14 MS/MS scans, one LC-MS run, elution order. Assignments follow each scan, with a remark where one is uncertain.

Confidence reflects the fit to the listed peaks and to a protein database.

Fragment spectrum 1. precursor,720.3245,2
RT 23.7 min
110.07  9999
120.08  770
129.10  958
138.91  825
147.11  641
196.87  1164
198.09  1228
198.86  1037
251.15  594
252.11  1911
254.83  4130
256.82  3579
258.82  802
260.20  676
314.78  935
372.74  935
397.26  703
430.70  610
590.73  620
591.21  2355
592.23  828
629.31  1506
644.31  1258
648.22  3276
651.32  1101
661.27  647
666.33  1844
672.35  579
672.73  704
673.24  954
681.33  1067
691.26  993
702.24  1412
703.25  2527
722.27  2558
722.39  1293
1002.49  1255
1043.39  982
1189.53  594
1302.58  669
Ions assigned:
- 147.11: y1
- 260.20: y2
- 397.26: y3
- 1302.58: y11
- 252.11: b2
- 1043.39: b9
- 590.73: b10^2
- 129.10: y1-18
- 110.07: imm H
Candidates: {"HNDDSSVC[Carbamidomethyl]QHLK": 0.90}
Bonds covered: 5 of 11
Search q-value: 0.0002
Precursor neutral mass: 1438.634 Da

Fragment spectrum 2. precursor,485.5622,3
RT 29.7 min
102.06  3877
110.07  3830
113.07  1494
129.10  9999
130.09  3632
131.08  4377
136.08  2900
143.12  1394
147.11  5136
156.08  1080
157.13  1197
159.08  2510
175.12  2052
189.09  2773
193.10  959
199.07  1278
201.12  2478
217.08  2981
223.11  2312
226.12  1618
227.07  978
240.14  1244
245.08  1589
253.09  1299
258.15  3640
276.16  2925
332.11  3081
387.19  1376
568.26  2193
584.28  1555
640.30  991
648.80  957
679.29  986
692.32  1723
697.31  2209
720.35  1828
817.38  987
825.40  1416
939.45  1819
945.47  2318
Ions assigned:
- 147.11: y1
- 276.16: y2
- 568.26: y4
- 697.31: y5
- 825.40: y6
- 939.45: y7
- 584.28: y9^2
- 648.80: y10^2
- 692.32: y11^2
- 159.08: b2
- 129.10: y1-18
- 130.09: y1-17
- 258.15: y2-18
- 387.19: y3-18
- 679.29: y5-18
- 640.30: y10-17^2
- 131.08: a2
- 189.09: int. SE-28
- 199.07: int. SE-18
- 217.08: int. SE
- 227.07: int. ED-18
- 245.08: int. ED
- 332.11: int. SED
- 102.06: imm E
- 136.08: imm Y
Candidates: {"ASEDLNKEYEEK": 0.99}
Bonds covered: 9 of 11
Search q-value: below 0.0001
Precursor neutral mass: 1453.665 Da

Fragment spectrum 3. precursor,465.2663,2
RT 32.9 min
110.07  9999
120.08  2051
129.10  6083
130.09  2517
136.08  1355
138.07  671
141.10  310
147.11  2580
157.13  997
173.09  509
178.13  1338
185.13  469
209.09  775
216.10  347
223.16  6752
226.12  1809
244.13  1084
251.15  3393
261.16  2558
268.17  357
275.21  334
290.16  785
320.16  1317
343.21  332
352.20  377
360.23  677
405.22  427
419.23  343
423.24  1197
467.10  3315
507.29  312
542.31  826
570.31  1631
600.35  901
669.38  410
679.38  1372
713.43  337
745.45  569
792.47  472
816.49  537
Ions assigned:
- 147.11: y1
- 261.16: y2
- 360.23: y3
- 507.29: y4
- 679.38: y6
- 792.47: y7
- 251.15: b2
- 352.20: b3
- 423.24: b4
- 570.31: b5
- 669.38: b6
- 129.10: y1-18
- 130.09: y1-17
- 244.13: y2-17
- 405.22: b4-18
- 223.16: a2
- 542.31: a5
- 173.09: int. TA
- 320.16: int. TAF
- 419.23: int. TAFV
- 110.07: imm H
- 120.08: imm F
Candidates: {"HITAFVNK": 0.99}
Bonds covered: 7 of 7
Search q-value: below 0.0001
Precursor neutral mass: 928.518 Da

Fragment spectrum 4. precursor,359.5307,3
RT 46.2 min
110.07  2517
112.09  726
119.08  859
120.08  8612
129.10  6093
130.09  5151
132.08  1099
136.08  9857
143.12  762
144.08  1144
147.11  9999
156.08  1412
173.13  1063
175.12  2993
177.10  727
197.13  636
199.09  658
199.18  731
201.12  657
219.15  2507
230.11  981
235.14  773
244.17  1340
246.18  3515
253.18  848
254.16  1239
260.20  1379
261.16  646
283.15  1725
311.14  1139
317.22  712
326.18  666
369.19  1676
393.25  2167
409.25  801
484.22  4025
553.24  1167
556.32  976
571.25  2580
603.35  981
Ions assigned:
- 147.11: y1
- 246.18: y2
- 393.25: y3
- 197.13: y3^2
- 254.16: b2
- 369.19: b3
- 484.22: b4
- 571.25: b5
- 129.10: y1-18
- 130.09: y1-17
- 553.24: b5-18
- 173.13: int. SL-28
- 201.12: int. SL
- 261.16: int. LF
- 112.09: imm R-17
- 120.08: imm F
Candidates: {"RPDDSLFVK": 0.99}
Bonds covered: 7 of 8
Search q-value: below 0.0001
Precursor neutral mass: 1075.570 Da

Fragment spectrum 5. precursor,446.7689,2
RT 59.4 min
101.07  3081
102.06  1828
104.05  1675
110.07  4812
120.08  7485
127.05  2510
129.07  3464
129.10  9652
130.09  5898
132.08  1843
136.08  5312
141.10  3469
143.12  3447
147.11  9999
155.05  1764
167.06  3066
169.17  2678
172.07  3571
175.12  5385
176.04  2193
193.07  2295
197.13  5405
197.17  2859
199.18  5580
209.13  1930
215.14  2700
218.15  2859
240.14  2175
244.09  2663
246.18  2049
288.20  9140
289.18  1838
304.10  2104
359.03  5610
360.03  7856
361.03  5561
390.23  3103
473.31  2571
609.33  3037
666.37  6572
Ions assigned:
- 175.12: y1
- 666.37: y5
- 390.23: y6^2
- 199.18: a2
- 101.07: imm Q
- 136.08: imm Y
Candidates: {"LIYSLQR": 0.70, "LISFKER": 0.25}
More than one sequence is compatible with the scan.
Precursor neutral mass: 891.523 Da

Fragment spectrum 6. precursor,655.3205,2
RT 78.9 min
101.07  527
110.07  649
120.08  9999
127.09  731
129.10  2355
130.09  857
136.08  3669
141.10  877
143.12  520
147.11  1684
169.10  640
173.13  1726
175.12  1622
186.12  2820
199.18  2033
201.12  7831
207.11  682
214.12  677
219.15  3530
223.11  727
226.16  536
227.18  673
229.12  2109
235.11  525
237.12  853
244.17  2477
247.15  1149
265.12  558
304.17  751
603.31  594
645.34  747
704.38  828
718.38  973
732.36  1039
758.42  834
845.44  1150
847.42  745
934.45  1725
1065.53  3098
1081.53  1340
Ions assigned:
- 147.11: y1
- 718.38: y6
- 847.42: y7
- 934.45: y8
- 1081.53: y9
- 229.12: b2
- 129.10: y1-18
- 130.09: y1-17
- 201.12: a2
- 207.11: int. FS-28
- 235.11: int. FS
- 120.08: imm F
Candidates: {"DIFSETNENLK": 0.99}
Bonds covered: 5 of 10
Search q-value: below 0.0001
Precursor neutral mass: 1308.626 Da

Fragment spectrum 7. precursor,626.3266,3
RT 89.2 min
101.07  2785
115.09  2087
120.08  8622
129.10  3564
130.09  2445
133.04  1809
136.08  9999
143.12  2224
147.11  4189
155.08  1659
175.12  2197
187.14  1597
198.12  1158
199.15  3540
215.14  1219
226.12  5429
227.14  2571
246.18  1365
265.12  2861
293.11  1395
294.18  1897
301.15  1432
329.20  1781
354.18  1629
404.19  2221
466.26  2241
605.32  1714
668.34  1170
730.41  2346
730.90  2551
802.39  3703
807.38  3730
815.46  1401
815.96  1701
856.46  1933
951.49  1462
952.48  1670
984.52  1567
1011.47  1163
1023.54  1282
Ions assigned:
- 147.11: y1
- 294.18: y2
- 856.46: y7
- 984.52: y8
- 605.32: y10^2
- 668.34: b7
- 129.10: y1-18
- 130.09: y1-17
- 101.07: a1
- 354.18: int. PQQ
- 120.08: imm F
Candidates: {"QANTPGVPQQTSFQVFK": 0.90}
Bonds covered: 5 of 16
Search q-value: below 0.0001
Precursor neutral mass: 1875.958 Da
Looks chimeric with: YENFDSLGFPEDHPGR/3 at m/z 627.28, with y1 175.12, b2 293.11, y3 329.20, y4 466.26, y7 807.38, y9 1011.47

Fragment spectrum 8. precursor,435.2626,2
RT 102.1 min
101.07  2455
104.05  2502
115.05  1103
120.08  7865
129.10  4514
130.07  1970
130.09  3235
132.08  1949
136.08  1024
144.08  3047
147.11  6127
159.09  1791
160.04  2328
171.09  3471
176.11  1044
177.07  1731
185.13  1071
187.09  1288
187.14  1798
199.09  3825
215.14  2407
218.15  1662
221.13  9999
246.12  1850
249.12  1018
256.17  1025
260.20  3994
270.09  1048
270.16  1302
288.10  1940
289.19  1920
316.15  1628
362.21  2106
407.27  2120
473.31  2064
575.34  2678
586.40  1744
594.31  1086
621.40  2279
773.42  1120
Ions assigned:
- 147.11: y1
- 260.20: y2
- 407.27: y3
- 621.40: y5
- 249.12: b2
- 129.10: y1-18
- 130.09: y1-17
- 221.13: a2
- 362.21: int. FTI
- 120.08: imm F
Candidates: {"TFTIFLK": 0.99}
Bonds covered: 4 of 6
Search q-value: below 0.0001
Precursor neutral mass: 868.511 Da

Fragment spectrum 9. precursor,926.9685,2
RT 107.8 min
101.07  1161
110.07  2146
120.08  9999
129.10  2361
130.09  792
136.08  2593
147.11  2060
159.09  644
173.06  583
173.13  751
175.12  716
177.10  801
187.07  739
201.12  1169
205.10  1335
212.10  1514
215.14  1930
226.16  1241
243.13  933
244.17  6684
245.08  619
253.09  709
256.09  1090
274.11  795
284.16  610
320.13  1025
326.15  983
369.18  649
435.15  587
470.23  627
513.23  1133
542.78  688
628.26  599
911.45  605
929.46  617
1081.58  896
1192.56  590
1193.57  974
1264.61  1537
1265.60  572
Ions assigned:
- 147.11: y1
- 244.17: y2
- 911.45: y7
- 1081.58: y9
- 243.13: b2
- 129.10: y1-18
- 130.09: y1-17
- 226.16: y2-18
- 215.14: a2
- 177.10: int. GF-28
- 205.10: int. GF
- 212.10: int. PN
- 326.15: int. PNN
- 120.08: imm F
- 136.08: imm Y
Candidates: {"ELPNNGFGINNYYIPK": 0.90}
Bonds covered: 5 of 15
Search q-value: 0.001
Precursor neutral mass: 1851.922 Da

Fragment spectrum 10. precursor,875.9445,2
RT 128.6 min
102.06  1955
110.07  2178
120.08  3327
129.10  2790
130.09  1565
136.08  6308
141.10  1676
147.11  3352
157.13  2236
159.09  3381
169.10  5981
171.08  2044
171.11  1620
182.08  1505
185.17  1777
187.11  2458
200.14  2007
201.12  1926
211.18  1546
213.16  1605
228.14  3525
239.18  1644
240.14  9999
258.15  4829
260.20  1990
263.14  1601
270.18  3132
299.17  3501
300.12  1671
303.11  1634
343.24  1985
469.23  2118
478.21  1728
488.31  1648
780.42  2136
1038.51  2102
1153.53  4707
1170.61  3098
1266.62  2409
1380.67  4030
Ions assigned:
- 147.11: y1
- 260.20: y2
- 488.31: y4
- 780.42: y6
- 1038.51: y8
- 1153.53: y9
- 1266.62: y10
- 1380.67: y11
- 187.11: b2
- 258.15: b3
- 129.10: y1-18
- 130.09: y1-17
- 169.10: b2-18
- 240.14: b3-18
- 200.14: int. IN-28
- 228.14: int. IN
- 299.17: int. AIN
- 102.06: imm E
- 136.08: imm Y
Candidates: {"VSAINLDEEYEDLLK": 0.99}
Bonds covered: 10 of 14
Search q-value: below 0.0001
Precursor neutral mass: 1749.874 Da

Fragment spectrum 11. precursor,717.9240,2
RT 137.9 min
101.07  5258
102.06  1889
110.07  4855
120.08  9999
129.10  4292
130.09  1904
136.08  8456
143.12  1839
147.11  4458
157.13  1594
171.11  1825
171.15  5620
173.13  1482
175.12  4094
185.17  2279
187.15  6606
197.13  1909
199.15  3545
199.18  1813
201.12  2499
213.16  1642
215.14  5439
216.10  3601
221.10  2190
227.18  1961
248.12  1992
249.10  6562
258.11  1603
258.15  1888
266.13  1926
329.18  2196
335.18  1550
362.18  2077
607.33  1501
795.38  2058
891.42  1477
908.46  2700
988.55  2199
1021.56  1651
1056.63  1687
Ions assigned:
- 147.11: y1
- 1056.63: y9
- 266.13: b2
- 129.10: y1-18
- 130.09: y1-17
- 248.12: b2-18
- 249.10: b2-17
- 362.18: b3-17
- 101.07: a1
- 102.06: imm E
- 110.07: imm H
Candidates: {"QHIIEEILQAIK": 0.90}
Bonds covered: 3 of 11
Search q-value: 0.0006
Precursor neutral mass: 1433.833 Da

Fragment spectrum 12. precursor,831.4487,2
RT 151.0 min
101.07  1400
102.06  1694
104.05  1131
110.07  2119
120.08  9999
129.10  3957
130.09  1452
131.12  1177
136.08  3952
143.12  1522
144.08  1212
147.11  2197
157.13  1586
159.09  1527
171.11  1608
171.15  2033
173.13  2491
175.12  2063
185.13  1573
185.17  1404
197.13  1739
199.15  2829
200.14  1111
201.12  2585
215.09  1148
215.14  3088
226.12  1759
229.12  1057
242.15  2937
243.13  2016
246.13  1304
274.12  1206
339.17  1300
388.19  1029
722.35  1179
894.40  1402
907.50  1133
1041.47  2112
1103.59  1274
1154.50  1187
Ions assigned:
- 147.11: y1
- 199.15: b2
- 129.10: y1-18
- 130.09: y1-17
- 171.15: a2
- 101.07: imm Q
- 102.06: imm E
- 120.08: imm F
- 136.08: imm Y
Candidates: {"VVVLYEGYQIFFGK": 0.45, "FGQGVKQNYRHSIK": 0.15}
More than one sequence is compatible with the scan.
Precursor neutral mass: 1660.883 Da

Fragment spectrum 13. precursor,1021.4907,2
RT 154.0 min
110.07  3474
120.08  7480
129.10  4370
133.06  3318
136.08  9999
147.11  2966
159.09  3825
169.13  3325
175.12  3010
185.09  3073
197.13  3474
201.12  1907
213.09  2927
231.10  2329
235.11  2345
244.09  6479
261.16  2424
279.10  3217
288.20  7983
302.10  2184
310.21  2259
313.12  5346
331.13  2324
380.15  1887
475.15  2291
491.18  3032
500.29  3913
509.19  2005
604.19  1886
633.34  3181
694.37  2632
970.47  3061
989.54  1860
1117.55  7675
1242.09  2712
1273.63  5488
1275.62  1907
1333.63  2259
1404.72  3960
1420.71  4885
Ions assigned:
- 175.12: y1
- 288.20: y2
- 500.29: y4
- 694.37: y6
- 970.47: y8
- 1117.55: y9
- 1273.63: y11
- 1420.71: y12
- 231.10: b2
- 509.19: b4
- 213.09: b2-18
- 491.18: b4-18
- 261.16: int. LF
- 279.10: int. YD
- 380.15: int. TYD
- 110.07: imm H
- 120.08: imm F
- 136.08: imm Y
Candidates: {"ETYDLFGVFFEGHPDLR": 0.99}
Bonds covered: 10 of 16
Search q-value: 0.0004
Precursor neutral mass: 2040.967 Da

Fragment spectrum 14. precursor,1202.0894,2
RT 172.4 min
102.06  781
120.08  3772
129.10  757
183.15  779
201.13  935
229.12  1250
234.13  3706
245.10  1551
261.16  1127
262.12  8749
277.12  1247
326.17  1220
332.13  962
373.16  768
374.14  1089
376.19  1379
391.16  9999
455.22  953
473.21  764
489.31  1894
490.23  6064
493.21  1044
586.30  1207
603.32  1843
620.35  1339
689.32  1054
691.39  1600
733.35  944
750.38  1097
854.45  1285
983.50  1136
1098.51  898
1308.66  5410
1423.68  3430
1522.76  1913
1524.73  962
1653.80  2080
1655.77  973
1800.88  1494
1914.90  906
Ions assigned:
- 489.31: y4
- 620.35: y5
- 691.39: y6
- 854.45: y7
- 983.50: y8
- 1098.51: y9
- 1308.66: y11
- 1423.68: y12
- 1522.76: y13
- 1653.80: y14
- 1800.88: y15
- 262.12: b2
- 391.16: b3
- 490.23: b4
- 603.32: b5
- 750.38: b6
- 1914.90: b16
- 129.10: y1-18
- 245.10: b2-17
- 373.16: b3-18
- 374.14: b3-17
- 473.21: b4-17
- 586.30: b5-17
- 733.35: b6-17
- 234.13: a2
- 201.13: int. EV-28
- 229.12: int. EV
- 261.16: int. LF
- 277.12: int. FE
- 326.17: int. DPI
- 376.19: int. FEV
- 455.22: int. PIDE
- 493.21: int. FMVD
- 689.32: int. PIDEYA
- 102.06: imm E
- 120.08: imm F
Candidates: {"NFEVLFMVDPIDEYAMTQLK": 0.99}
Bonds covered: 14 of 19
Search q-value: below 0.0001
Precursor neutral mass: 2402.164 Da

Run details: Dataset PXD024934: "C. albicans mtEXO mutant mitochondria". The sample originates from Candida albicans. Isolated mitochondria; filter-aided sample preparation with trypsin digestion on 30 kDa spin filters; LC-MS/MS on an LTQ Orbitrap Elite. Experimental condition: material: isolated mitochondria; extract: FASP trypsin digest. Digestion protease: trypsin. Instrument: LTQ Orbitrap Elite; fragmentation: HCD.